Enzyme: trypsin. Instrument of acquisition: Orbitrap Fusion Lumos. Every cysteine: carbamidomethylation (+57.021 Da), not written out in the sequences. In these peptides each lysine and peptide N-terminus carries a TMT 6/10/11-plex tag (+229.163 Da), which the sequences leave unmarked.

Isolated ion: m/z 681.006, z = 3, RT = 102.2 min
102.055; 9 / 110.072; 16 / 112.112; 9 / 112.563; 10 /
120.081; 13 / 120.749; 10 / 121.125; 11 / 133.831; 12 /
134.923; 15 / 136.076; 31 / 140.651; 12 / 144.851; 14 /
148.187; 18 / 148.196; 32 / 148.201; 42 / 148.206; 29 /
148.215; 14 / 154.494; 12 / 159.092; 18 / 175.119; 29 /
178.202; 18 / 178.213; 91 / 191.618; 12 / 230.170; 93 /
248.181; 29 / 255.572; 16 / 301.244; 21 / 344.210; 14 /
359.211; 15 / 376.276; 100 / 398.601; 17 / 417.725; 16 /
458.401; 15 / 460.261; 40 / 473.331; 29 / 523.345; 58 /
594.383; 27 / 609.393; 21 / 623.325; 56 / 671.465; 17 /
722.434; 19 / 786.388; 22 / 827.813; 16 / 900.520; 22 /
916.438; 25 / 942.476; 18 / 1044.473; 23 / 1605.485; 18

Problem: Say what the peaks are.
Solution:
immonium E	102.06
immonium F	120.08
immonium Y	136.08
whole tag	230.17
y(1)	376.28
b(2)	460.26
y(2)	523.35
y(3)	594.38
b(3)	623.33
y(4)	722.43
b(4)	786.39
b(6)	1044.47

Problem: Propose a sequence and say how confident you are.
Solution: TEYYEEQM[+15.9949]QAFK
Assignment confidence: secure, 99%
Competing matches: none found

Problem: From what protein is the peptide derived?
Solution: Complement component C9 (C9, A0ABI8A5A3), residues 214 to 225.

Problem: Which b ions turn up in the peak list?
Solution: b2, b3, b4 and b6.

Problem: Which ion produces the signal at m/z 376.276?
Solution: The peak at m/z 376.276 belongs to y(1), i.e. the last residue (K), charge 1+.

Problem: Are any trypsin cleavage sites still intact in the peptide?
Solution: Zero.